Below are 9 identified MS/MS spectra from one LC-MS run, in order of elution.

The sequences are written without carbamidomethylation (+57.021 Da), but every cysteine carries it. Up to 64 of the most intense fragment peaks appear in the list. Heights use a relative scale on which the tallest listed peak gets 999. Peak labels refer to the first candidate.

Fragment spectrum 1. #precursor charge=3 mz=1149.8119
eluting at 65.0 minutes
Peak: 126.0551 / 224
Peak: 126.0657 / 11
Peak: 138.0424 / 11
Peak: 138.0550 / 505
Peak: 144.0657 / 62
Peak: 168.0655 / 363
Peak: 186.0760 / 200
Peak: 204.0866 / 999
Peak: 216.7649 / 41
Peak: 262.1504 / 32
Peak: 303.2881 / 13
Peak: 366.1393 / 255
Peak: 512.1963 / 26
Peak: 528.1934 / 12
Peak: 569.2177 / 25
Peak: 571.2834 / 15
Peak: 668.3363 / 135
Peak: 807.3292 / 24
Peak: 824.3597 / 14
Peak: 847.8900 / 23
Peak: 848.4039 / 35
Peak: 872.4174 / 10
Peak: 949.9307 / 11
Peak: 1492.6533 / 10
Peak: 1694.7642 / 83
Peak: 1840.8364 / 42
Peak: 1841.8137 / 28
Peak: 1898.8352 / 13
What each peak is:
138.0550: oxonium HexNAc fragment
144.0657: oxonium HexNAc fragment
168.0655: oxonium HexNAc-2H2O
186.0760: oxonium HexNAc-H2O
204.0866: oxonium HexNAc
262.1504: y2+
366.1393: oxonium HexHexNAc
512.1963: oxonium HexHexNAcFuc
528.1934: oxonium Hex2HexNAc
571.2834: y5+
668.3363: y6+
807.3292: b7-NH3+
824.3597: b7+
847.8900: Y1++
872.4174: y8+
1694.7642: Y1+
1840.8364: Y1+Fuc+
Peptide: FENQTGFPPPDSR carrying about 1956 Da of N-glycan of unsettled composition (confidence 90%)

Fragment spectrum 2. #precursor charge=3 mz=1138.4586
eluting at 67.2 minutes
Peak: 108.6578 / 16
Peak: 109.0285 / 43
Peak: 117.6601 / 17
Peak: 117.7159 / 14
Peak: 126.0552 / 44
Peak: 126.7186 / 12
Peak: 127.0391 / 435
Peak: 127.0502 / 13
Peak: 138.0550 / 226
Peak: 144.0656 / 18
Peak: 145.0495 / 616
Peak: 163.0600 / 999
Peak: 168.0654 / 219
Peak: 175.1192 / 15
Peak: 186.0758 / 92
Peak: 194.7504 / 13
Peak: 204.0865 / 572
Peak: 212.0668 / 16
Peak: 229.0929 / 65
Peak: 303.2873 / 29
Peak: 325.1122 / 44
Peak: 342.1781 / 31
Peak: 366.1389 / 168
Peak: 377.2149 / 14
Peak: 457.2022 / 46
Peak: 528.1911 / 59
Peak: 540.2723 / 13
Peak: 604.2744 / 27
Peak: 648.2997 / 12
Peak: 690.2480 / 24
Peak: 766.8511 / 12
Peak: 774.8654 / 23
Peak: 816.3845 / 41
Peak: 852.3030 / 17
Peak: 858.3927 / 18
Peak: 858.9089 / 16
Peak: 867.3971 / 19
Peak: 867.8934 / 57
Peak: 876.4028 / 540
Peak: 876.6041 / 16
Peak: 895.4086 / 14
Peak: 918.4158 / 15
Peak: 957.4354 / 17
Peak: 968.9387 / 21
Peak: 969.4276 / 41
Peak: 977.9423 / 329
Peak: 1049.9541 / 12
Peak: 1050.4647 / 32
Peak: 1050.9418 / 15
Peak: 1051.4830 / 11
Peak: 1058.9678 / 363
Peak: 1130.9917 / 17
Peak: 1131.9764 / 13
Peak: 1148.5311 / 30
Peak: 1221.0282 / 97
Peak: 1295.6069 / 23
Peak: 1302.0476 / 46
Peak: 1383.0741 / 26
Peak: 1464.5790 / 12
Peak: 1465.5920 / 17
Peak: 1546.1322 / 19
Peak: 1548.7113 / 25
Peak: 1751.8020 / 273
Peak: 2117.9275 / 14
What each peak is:
138.0550: oxonium HexNAc fragment
144.0656: oxonium HexNAc fragment
168.0654: oxonium HexNAc-2H2O
175.1192: y1+
186.0758: oxonium HexNAc-H2O
204.0865: oxonium HexNAc
212.0668: b2-NH3+
229.0929: b2+
342.1781: b3+
366.1389: oxonium HexHexNAc
377.2149: y3+
457.2022: b4+
528.1911: oxonium Hex2HexNAc
540.2723: y4+
604.2744: b5+
774.8654: Y0++
876.4028: Y1++
895.4086: b8+
977.9423: Y2++
1058.9678: Y3++
1221.0282: Y5++
1548.7113: Y0+
1751.8020: Y1+
Peptide: NNIDFPGHN(HexNAc2Hex9)YTTR (confidence 90%)
Molecular formula: C137H213N23O77; Monoisotopic mass: 3412.3459 Da; Taxon: Homo sapiens; Residues whose order the peaks leave open: P6-H8

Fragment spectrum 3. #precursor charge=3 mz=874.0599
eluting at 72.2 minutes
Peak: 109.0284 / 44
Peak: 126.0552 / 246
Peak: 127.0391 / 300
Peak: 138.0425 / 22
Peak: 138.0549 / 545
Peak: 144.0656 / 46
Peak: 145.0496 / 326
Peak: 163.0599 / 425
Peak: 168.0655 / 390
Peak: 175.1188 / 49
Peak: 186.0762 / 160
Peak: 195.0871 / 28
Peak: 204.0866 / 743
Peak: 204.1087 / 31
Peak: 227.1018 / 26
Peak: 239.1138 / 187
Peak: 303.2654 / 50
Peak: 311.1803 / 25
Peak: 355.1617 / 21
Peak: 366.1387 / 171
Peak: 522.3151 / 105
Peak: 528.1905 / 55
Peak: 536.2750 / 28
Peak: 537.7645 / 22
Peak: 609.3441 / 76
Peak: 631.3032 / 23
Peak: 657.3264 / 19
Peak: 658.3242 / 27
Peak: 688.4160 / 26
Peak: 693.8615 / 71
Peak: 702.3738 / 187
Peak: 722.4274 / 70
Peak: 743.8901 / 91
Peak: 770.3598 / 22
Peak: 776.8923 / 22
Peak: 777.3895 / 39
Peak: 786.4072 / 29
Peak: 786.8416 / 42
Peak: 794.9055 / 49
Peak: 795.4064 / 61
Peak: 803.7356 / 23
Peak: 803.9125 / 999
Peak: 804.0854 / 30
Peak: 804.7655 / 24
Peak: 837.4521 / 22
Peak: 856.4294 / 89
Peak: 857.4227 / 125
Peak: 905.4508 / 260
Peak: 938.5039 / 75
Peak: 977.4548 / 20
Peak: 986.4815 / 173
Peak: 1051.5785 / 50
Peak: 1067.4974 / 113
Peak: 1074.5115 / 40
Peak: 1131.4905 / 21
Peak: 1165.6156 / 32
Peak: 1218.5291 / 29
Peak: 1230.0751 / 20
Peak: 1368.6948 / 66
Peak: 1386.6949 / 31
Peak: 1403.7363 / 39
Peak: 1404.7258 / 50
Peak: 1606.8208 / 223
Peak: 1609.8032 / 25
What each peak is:
138.0549: oxonium HexNAc fragment
144.0656: oxonium HexNAc fragment
168.0655: oxonium HexNAc-2H2O
175.1188: y1+
186.0762: oxonium HexNAc-H2O
204.0866: oxonium HexNAc
239.1138: b2+
366.1387: oxonium HexHexNAc
522.3151: y4+
528.1905: oxonium Hex2HexNAc
536.2750: Y1+++
609.3441: y5+
702.3738: Y0++
722.4274: y6+
777.3895: b7-H2O+
795.4064: b7+
803.9125: Y1++
837.4521: y7+
905.4508: Y2++
938.5039: y8+
986.4815: Y3++
1051.5785: y9+
1067.4974: Y4++
1165.6156: y10+
1403.7363: Y0+
1606.8208: Y1+
Peptide: THN(HexNAc2Hex5)LTDLSPHLR (confidence 90%)
Molecular formula: C106H174N22O54; Monoisotopic mass: 2619.1546 Da; Taxon: Homo sapiens; Residues whose order the peaks leave open: T1-H2, P9-L11

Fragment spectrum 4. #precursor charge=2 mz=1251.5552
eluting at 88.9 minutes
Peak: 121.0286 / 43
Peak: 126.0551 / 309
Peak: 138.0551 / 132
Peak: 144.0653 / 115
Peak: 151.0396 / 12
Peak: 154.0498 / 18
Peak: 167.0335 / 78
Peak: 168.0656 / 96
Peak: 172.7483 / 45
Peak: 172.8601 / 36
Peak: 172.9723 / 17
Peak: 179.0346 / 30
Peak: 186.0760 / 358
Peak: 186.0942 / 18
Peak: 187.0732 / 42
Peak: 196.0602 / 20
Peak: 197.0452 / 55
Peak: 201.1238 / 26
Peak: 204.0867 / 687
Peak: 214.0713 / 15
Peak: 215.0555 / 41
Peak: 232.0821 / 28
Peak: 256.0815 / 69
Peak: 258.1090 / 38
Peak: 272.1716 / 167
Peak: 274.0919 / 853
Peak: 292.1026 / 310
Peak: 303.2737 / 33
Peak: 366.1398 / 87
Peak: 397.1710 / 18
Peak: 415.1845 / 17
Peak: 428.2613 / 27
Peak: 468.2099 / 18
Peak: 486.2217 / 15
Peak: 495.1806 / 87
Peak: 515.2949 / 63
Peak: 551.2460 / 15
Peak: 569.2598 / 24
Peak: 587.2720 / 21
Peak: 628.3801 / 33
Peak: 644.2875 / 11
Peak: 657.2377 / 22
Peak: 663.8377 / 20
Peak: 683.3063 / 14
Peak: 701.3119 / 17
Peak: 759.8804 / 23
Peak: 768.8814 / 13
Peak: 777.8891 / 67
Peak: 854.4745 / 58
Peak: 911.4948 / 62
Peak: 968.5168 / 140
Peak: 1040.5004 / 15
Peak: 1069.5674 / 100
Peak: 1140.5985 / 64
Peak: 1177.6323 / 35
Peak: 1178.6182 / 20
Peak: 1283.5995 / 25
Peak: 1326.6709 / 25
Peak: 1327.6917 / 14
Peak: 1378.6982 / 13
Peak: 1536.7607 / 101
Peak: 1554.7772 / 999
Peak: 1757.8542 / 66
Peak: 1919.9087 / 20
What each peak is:
138.0551: oxonium HexNAc fragment
144.0653: oxonium HexNAc fragment
168.0656: oxonium HexNAc-2H2O
186.0760: oxonium HexNAc-H2O
187.0732: internal GE
201.1238: a2+
204.0867: oxonium HexNAc
258.1090: internal GEA
272.1716: y2+
274.0919: oxonium NeuAc-H2O
292.1026: oxonium NeuAc
366.1398: oxonium HexHexNAc
397.1710: b4-H2O+
415.1845: b4+
428.2613: y4+
468.2099: b5-H2O+
486.2217: b5+
515.2949: y5+
569.2598: b6-H2O+
587.2720: b6+
628.3801: y6+
644.2875: b7+
657.2377: oxonium HexHexNAcNeuAc
663.8377: y14++
683.3063: b8-H2O+
701.3119: b8+
777.8891: Y0++
854.4745: y8+
911.4948: y9+
968.5168: y10+
1040.5004: b11+
1069.5674: y11+
1140.5985: y12+
1283.5995: b14+
1326.6709: y14+
1554.7772: Y0+
1757.8542: Y1+
Peptide: EVGEATGGPELSGVPR, carrying O-linked sugar of composition HexNAc1Hex1NeuAc2 (+947.323 Da) at an undetermined site (confidence 90%)

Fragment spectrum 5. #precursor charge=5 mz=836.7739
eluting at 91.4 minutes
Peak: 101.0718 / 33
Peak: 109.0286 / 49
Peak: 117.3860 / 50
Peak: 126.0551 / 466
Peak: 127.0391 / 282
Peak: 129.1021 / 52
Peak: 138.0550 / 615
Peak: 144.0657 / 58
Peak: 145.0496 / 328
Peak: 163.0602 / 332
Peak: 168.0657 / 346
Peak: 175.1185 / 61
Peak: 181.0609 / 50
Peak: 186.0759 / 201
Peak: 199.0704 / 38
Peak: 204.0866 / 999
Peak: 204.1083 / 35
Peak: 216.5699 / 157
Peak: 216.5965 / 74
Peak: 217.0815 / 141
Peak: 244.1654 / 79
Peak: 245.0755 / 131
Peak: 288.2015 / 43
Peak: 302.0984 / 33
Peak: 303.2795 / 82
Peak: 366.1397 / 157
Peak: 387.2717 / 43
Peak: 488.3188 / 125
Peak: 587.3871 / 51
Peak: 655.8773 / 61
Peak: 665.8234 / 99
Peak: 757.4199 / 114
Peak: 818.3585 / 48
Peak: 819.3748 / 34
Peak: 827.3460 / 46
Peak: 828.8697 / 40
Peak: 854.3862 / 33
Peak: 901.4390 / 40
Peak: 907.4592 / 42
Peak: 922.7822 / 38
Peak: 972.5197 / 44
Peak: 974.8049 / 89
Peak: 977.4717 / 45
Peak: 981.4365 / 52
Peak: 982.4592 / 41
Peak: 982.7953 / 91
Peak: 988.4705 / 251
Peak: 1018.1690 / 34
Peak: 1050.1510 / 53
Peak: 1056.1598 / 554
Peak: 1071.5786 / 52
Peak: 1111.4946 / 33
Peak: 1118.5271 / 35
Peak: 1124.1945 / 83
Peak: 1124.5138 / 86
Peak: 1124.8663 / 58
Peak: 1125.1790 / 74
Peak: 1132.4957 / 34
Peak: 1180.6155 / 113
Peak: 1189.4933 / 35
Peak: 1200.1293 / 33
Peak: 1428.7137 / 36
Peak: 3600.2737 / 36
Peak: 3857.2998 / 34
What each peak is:
101.0718: Imm-Q
138.0550: oxonium HexNAc fragment
144.0657: oxonium HexNAc fragment
168.0657: oxonium HexNAc-2H2O
175.1185: y1+
186.0759: oxonium HexNAc-H2O
204.0866: oxonium HexNAc
217.0815: a2+
245.0755: b2+
288.2015: y2+
302.0984: b3+
366.1397: oxonium HexHexNAc
387.2717: y3+
488.3188: y4+
587.3871: y5+
655.8773: y12++
827.3460: b15++
988.4705: Y0+++
1056.1598: Y1+++
Peptide: DEGTYTCALHHSGHSPPISSQN(HexNAc2Hex5)VTVLR (confidence 90%)
Molecular formula: C171H271N41O78S; Monoisotopic mass: 4178.8220 Da; Taxon: Homo sapiens; Residues whose order the peaks leave open: D1-E2, T4-S15, P16-N22

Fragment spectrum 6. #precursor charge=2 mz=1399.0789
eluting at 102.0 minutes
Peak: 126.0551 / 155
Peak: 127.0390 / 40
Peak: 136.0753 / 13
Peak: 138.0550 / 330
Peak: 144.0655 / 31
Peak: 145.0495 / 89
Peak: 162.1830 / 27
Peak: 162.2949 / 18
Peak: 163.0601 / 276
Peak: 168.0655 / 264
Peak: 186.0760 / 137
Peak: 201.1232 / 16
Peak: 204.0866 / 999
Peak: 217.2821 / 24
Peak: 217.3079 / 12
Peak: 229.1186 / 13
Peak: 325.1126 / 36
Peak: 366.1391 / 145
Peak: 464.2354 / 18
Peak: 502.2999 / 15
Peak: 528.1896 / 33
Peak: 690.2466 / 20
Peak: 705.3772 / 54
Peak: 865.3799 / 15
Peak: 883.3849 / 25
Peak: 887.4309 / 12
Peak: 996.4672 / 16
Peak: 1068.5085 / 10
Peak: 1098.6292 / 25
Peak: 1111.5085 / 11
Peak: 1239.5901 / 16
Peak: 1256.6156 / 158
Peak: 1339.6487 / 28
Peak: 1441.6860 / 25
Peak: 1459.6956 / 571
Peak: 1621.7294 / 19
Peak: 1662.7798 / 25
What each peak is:
136.0753: Imm-Y
138.0550: oxonium HexNAc fragment
144.0655: oxonium HexNAc fragment
168.0655: oxonium HexNAc-2H2O
186.0760: oxonium HexNAc-H2O
201.1232: a2+
204.0866: oxonium HexNAc
229.1186: b2+
366.1391: oxonium HexHexNAc
502.2999: y5+
528.1896: oxonium Hex2HexNAc
865.3799: b8-H2O+
883.3849: b8+
996.4672: b9+
1256.6156: Y0+
1459.6956: Y1+
1662.7798: Y2+
Peptide: DIYTFDGALN(HexNAc2Hex7)K (confidence 90%)
Molecular formula: C115H181N15O64; Monoisotopic mass: 2796.1370 Da; Taxon: Homo sapiens; Residues whose order the peaks leave open: D1-I2, Y3-D6, G7-A8, N10-K11

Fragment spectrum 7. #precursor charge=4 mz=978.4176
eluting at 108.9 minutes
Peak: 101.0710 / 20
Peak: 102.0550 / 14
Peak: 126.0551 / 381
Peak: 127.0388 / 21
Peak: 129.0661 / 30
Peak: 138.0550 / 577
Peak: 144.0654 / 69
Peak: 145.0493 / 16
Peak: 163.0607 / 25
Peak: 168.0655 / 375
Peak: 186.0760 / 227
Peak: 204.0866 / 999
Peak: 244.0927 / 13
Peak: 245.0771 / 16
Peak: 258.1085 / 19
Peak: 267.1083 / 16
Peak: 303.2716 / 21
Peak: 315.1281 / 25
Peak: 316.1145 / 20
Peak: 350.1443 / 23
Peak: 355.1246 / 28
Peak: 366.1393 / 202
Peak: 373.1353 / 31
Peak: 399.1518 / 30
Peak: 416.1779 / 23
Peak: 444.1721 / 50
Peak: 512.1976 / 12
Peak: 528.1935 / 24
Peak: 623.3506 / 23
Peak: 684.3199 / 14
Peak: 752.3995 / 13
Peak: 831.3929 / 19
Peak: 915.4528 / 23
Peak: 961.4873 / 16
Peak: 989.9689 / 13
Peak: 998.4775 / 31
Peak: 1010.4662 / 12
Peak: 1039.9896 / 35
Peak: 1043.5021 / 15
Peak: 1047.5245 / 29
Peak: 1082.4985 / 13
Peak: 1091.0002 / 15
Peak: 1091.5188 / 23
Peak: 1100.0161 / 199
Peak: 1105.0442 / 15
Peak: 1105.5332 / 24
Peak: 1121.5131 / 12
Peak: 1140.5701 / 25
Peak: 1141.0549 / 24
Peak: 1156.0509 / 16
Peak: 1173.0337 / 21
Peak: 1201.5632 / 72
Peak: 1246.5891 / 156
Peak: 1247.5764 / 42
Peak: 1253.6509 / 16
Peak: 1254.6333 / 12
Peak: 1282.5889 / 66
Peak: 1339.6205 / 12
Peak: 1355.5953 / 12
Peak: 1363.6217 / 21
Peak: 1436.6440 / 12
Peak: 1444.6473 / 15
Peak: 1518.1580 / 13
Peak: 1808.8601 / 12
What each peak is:
101.0710: Imm-Q
102.0550: Imm-E
138.0550: oxonium HexNAc fragment
144.0654: oxonium HexNAc fragment
168.0655: oxonium HexNAc-2H2O
186.0760: oxonium HexNAc-H2O
204.0866: oxonium HexNAc
244.0927: internal EN
267.1083: b2+
366.1393: oxonium HexHexNAc
512.1976: oxonium HexHexNAcFuc
528.1935: oxonium Hex2HexNAc
623.3506: y5+
752.3995: y6+
915.4528: y7+
998.4775: Y0++
1043.5021: y8+
1100.0161: Y1++
1173.0337: Y1+Fuc++
1201.5632: Y2++
1253.6509: y10+
1282.5889: Y3++
1355.5953: b12-H2O+
1444.6473: Y5++
Peptide: HENTSSSPIQYEFSLTR with an N-glycan of about 1915 Da, composition not settled (confidence 90%)

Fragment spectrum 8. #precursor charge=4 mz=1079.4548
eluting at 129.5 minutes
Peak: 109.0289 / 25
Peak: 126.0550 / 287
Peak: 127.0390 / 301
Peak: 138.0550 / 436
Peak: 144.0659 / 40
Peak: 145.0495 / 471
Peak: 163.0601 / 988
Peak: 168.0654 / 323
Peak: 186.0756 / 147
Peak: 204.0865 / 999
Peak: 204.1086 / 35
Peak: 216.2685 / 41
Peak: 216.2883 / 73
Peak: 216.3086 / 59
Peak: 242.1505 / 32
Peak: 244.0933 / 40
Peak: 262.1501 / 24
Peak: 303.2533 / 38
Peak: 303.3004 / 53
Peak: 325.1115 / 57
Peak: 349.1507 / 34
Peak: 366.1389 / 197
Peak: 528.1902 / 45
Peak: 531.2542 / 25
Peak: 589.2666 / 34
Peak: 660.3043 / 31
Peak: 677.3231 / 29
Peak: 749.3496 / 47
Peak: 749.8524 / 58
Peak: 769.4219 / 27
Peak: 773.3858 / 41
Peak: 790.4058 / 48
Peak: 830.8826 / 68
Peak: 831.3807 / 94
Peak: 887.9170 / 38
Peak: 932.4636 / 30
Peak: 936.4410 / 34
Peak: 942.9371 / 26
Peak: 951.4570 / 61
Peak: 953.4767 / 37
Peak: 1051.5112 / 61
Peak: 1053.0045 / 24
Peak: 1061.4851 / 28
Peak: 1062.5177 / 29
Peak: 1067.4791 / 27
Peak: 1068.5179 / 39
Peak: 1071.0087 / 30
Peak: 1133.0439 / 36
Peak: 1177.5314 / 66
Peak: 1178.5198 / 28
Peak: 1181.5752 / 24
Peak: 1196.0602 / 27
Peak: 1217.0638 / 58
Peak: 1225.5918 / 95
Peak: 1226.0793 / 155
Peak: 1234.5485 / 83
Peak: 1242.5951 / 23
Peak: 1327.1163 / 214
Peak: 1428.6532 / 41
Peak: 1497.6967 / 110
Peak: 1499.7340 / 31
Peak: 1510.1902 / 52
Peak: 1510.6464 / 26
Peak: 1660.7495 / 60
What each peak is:
138.0550: oxonium HexNAc fragment
144.0659: oxonium HexNAc fragment
168.0654: oxonium HexNAc-2H2O
186.0756: oxonium HexNAc-H2O
204.0865: oxonium HexNAc
242.1505: internal LQ
349.1507: b3+
366.1389: oxonium HexHexNAc
528.1902: oxonium Hex2HexNAc
531.2542: b5-H2O+
660.3043: b6-NH3+
677.3231: b6+
749.3496: y13++
749.8524: y13++ M+1
769.4219: y7+
773.3858: b7-NH3+
790.4058: b7+
830.8826: y14++
831.3807: y14++ M+1
932.4636: y8+
936.4410: b8-NH3+
942.9371: y16-NH3++
951.4570: y16++
953.4767: b8+
1051.5112: y18++
1133.0439: y19++
1225.5918: Y0++
1327.1163: Y1++
1428.6532: Y2++
1497.6967: y13+
1660.7495: y14+
Peptide: AN(HexNAc2Hex9)YSLQIYPDESHYFTSSSLK (confidence 90%)
Molecular formula: C181H276N28O92; Monoisotopic mass: 4313.7779 Da; Taxon: Homo sapiens; Residues whose order the peaks leave open: A1-N2, S4-L5, P9-H13, F15-K21

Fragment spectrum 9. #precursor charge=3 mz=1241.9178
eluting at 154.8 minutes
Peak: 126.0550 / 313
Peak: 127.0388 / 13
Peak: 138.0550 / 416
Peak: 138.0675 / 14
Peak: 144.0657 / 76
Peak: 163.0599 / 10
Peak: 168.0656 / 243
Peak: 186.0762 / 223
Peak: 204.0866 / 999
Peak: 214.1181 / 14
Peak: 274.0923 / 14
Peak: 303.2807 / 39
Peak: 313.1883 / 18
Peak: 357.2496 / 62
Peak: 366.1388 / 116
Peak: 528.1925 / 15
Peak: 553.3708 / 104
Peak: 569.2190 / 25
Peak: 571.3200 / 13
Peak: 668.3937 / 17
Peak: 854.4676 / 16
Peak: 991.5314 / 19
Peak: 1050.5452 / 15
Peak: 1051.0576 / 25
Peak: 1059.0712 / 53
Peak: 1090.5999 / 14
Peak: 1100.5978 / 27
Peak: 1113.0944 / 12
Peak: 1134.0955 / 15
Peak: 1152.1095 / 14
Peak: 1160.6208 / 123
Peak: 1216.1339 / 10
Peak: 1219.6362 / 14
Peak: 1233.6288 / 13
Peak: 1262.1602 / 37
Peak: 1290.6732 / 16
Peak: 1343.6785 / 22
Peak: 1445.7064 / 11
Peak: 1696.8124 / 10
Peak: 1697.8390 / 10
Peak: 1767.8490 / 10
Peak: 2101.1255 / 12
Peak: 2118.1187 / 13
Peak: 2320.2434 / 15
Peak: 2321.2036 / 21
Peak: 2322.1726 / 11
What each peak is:
138.0550: oxonium HexNAc fragment
144.0657: oxonium HexNAc fragment
168.0656: oxonium HexNAc-2H2O
186.0762: oxonium HexNAc-H2O
204.0866: oxonium HexNAc
214.1181: b2+
313.1883: b3+
357.2496: y3+
366.1388: oxonium HexHexNAc
528.1925: oxonium Hex2HexNAc
553.3708: y5+
668.3937: y6+
854.4676: y7+
991.5314: y8+
1059.0712: Y0++
1090.5999: y9+
1160.6208: Y1++
1219.6362: y10+
1233.6288: Y1+Fuc++
1262.1602: Y2++
1290.6732: y11+
2320.2434: Y1+
Peptide: VNVVN(HexNAc4Hex4Fuc1)STLAEVHWDPVPLK (confidence 90%)
Molecular formula: C159H255N29O72; Monoisotopic mass: 3722.7184 Da; Taxon: Homo sapiens; Residues whose order the peaks leave open: V1-N2, V4-L8, P15-V16, P17-K19

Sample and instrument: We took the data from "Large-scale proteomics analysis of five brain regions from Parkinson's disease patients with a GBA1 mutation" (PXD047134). The sample was sourced from Homo sapiens. Recorded for this sample: material: brain tissue; clinical group: control. Digested with trypsin. Mass spectrometer: Q Exactive HF. Fragmentation method: HCD.